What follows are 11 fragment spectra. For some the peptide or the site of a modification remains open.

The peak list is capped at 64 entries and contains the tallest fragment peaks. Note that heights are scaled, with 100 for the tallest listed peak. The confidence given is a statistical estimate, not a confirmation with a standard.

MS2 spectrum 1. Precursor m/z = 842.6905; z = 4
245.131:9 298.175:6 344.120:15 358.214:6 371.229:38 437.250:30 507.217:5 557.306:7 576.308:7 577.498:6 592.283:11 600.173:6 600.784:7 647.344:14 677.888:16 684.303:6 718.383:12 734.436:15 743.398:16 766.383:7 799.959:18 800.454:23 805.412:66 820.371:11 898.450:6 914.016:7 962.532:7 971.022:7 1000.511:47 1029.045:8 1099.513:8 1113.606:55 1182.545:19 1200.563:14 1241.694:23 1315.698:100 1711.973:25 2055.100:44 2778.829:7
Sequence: unknown
Measured neutral mass: 3366.733 Da

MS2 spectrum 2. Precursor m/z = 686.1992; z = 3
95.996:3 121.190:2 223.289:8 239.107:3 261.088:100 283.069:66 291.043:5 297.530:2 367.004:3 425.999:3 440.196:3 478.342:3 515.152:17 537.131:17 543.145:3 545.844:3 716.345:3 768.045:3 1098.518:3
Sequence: unassigned
Measured neutral mass: 2055.576 Da

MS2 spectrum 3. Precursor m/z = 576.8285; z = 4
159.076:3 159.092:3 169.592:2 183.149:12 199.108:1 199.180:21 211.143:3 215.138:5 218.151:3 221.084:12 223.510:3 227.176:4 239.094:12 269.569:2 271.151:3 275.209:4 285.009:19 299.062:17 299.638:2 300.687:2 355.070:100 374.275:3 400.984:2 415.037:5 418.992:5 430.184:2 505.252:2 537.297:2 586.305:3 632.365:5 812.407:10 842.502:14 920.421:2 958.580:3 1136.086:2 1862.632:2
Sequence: IIVDTKHIEHLYPIATEIAK (60%)
Measured neutral mass: 2303.285 Da
Peak annotations: y2 (218.151), y6 (632.365), y8 (842.502), b2 (227.176), a2 (199.180)

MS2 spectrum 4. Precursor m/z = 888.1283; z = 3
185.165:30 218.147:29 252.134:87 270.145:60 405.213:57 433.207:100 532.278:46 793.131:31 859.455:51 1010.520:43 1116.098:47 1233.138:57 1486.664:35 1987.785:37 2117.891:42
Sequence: PTAYVLINC(+57.02)DLGSEEDIIRDLKK (60%)
Measured neutral mass: 2661.363 Da
Peak annotations: b3 (270.145), b4 (433.207), b5 (532.278), b3-H2O (252.134), a4 (405.213)

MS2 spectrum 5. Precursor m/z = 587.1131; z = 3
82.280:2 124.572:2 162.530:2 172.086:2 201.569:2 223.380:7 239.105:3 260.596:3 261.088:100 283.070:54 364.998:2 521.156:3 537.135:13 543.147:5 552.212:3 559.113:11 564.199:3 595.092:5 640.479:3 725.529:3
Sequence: no reliable match
Measured neutral mass: 1758.317 Da

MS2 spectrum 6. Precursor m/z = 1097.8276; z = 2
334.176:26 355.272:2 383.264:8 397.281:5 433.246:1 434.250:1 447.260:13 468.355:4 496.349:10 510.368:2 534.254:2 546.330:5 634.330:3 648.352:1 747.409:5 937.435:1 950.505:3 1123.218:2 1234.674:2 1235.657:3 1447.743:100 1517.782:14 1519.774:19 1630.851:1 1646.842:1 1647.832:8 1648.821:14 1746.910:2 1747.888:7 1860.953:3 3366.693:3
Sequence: unassigned
Measured neutral mass: 2193.641 Da

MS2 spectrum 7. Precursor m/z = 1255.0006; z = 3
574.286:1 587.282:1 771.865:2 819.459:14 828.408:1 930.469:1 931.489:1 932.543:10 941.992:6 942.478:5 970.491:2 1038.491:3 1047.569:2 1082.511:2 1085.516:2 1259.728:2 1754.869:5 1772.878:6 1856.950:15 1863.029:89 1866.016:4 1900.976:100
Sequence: no confident match
Measured neutral mass: 3761.980 Da

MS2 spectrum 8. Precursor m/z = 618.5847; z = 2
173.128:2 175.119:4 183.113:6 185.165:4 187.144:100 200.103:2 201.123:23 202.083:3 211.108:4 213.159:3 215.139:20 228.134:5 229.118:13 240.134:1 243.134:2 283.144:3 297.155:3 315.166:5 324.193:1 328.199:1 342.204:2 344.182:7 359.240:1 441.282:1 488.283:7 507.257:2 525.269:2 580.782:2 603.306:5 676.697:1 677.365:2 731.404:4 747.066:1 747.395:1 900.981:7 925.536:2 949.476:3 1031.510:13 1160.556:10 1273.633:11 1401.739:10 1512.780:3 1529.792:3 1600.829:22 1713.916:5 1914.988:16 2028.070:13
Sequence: no peptide assigned
Measured neutral mass: 1235.155 Da

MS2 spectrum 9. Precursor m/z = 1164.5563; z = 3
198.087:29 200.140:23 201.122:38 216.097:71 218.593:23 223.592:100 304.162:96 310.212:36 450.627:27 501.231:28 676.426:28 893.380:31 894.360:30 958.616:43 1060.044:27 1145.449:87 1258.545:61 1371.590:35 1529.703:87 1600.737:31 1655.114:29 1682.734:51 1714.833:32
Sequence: unassigned
Measured neutral mass: 3490.647 Da

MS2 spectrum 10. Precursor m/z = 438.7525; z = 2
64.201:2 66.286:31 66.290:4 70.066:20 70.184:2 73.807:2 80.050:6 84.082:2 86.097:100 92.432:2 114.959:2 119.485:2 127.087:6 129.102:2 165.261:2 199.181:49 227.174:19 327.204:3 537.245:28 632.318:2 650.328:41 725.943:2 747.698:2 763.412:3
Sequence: LLLTTC(+57.02)R (65%)
Measured neutral mass: 875.490 Da
Peak annotations: y4 (537.245), y5 (650.328), y6 (763.412), b2 (227.174), y5-H2O (632.318), a2 (199.181), imm(L/I) (86.097)

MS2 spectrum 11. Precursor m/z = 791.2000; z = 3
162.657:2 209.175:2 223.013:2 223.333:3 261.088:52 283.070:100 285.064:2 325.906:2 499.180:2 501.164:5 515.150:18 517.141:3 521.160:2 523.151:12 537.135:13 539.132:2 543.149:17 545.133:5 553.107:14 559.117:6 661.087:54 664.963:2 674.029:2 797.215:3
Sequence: unknown
Measured neutral mass: 2370.578 Da

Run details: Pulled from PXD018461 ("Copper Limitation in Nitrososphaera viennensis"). Species: Nitrososphaera viennensis EN76. Proteolytic enzyme: trypsin. Acquisition instrument: Q Exactive Plus. Fragment m/z values are singly charged equivalents where a charge could be assigned, and as recorded otherwise.